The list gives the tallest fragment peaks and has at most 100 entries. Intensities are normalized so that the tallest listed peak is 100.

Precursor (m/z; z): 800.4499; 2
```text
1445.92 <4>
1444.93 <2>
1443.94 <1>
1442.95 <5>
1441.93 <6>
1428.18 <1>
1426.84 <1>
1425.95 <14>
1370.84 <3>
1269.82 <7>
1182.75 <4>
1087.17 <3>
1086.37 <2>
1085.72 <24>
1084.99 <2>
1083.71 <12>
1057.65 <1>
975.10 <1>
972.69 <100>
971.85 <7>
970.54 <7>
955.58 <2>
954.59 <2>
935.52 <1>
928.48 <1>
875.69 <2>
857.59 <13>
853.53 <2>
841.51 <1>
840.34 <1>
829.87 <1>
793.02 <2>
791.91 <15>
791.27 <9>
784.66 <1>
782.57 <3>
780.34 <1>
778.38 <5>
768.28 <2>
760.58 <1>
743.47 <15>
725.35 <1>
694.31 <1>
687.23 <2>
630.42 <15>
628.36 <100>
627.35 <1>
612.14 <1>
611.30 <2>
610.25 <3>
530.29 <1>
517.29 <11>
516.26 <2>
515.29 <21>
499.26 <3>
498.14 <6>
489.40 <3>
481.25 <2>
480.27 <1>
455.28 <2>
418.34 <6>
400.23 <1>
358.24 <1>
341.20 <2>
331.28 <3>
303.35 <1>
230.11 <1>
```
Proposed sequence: [TMT6plex]-TSVLLNDIPQDR, probability 99%
PTMs: a TMT 6/10/11-plex tag on the N-terminus; Elemental formula: C66[13C]4H119N18[15N]O23; Calculated mass: 1598.8831 Da; Precursor mass error: +1.4 ppm; Explained intensity: 75%; Cleavages seen: 6 of 11; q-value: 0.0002; Source protein: Methyltransferase FkbM domain-containing protein (PAPYR_5909, A0ABQ8ULJ6); Residues: 1711-1722; Taxon: Paratrimastix pyriformis
Annotation: 515.29 -> y4; 628.36 -> y5; 970.54 -> y8; 1083.71 -> y9; 1269.82 -> y11; 331.28 -> b1; 517.29 -> b3; 630.42 -> b4; 972.69 -> b7; 1085.72 -> b8; 1425.95 -> b11; 954.59 -> b7-H2O; 955.58 -> b7-NH3; 489.40 -> a3; 743.47 -> y6 or b5; 857.59 -> b6 or y7; 791.27 -> parent-H2O^2; 516.26 -> y4 13C; 1426.84 -> b11 13C

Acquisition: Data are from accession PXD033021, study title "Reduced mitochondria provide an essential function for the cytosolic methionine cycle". Material from Paratrimastix pyriformis was analysed. Sample details: material: cells; tmt channels: differential centrifugation subcellular fractions (LOPIT). The digesting enzyme was trypsin. The instrument was Orbitrap Fusion, and the fragmentation method was CID. Fragment m/z values are accurate only to about 0.5.